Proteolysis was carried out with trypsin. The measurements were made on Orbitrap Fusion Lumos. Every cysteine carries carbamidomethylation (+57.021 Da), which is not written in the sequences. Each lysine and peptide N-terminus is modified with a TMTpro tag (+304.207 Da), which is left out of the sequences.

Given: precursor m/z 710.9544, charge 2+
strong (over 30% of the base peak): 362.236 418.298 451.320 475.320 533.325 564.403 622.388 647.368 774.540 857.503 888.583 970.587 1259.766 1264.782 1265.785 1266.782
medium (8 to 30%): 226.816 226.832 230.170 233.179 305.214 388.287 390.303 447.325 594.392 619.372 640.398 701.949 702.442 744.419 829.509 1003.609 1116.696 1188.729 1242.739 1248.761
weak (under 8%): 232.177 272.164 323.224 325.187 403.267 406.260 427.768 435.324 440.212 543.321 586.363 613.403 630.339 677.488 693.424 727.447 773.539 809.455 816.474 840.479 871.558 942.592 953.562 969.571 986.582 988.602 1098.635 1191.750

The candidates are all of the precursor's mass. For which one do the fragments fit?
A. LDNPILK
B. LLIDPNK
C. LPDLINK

A = LDNPILK. Matched b and y ions: 12 for A, 4 for B and 4 for C.

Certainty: very high
Ion assignments: tag ion at 305.214, int NPI at 325.187, a1 at 390.303, b1 at 418.298, int DNPI at 440.212, y1 at 451.320, b2 at 533.325, y2 at 564.403, a3 at 619.372, b3-17 at 630.339, b3 at 647.368, y3 at 677.488, p-18^2+ at 701.949, p-17^2+ at 702.442, b4 at 744.419, y4 at 774.540, a5 at 829.509, b5-17 at 840.479, b5 at 857.503, y5-17 at 871.558, y5 at 888.583, a6 at 942.592, b6-17 at 953.562, b6 at 970.587, y6-17 at 986.582, y6 at 1003.609